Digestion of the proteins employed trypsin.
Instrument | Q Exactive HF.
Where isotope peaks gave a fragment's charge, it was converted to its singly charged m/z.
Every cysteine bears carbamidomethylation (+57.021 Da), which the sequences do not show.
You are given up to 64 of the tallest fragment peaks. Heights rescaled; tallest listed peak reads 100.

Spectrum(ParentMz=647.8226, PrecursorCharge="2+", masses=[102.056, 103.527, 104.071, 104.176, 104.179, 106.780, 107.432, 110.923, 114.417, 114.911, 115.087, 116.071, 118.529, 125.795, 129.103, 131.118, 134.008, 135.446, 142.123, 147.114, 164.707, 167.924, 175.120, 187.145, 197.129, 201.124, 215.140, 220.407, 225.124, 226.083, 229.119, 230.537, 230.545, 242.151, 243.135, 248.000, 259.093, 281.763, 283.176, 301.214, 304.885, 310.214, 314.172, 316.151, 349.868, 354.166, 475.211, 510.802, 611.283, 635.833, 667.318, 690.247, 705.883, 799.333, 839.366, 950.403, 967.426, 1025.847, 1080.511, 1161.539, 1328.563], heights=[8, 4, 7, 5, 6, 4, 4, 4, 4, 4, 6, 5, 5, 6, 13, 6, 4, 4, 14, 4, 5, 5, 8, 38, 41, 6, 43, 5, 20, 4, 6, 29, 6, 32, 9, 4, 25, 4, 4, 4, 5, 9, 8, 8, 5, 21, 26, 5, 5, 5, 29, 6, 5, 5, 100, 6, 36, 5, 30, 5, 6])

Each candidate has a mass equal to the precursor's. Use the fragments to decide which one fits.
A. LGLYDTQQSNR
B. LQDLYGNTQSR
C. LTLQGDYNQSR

It is C, LTLQGDYNQSR. Number of matched b and y ions: 1 for A, 2 for B and 6 for C.

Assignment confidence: 0.99
Explained peaks:
175.120,y1
667.318,y5
839.366,y7
967.426,y8
1080.511,y9
215.140,b2
950.403,y8-NH3
475.211,y8-H2O++
197.129,b2-H2O
310.214,b3-H2O
187.145,a2
242.151,internal LQ